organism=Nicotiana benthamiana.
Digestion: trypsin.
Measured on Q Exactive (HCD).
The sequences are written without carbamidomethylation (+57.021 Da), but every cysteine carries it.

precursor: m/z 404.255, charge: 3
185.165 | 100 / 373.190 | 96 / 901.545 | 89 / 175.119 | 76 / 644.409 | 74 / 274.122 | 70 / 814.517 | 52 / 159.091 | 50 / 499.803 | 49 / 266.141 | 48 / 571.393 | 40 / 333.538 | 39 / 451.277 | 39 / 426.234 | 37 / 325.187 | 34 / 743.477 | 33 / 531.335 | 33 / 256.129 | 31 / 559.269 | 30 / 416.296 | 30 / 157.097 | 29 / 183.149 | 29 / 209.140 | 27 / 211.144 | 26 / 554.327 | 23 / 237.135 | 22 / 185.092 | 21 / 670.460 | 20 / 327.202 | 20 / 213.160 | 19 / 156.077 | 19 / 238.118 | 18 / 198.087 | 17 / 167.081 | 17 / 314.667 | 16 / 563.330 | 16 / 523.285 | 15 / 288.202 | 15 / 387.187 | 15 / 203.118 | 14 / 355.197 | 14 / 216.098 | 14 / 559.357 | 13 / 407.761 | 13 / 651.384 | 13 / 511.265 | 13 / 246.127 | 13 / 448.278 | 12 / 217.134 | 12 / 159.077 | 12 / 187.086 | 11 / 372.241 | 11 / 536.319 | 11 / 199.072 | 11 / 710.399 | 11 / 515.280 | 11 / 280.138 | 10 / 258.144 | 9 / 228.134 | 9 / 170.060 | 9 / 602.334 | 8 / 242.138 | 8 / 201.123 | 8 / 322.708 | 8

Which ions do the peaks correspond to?
| m/z | ion |
|---|---|
| 175.119 | y(1) |
| 288.202 | y(2) |
| 416.296 | y(3) |
| 644.409 | y(5) |
| 322.708 | y(5)++ |
| 743.477 | y(6) |
| 372.241 | y(6)++ |
| 814.517 | y(7) |
| 407.761 | y(7)++ |
| 901.545 | y(8) |
| 451.277 | y(8)++ |
| 499.803 | y(9)++ |
| 333.538 | y(9)+++ |
| 213.160 | b(2) |
| 185.165 | a(2) |
| 238.118 | int. PSA-H2O |
| 256.129 | int. PSA |
| 258.144 | int. SAV |
| 355.197 | int. VPSA |

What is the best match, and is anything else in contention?
LVPSAVLDKIR, 0.99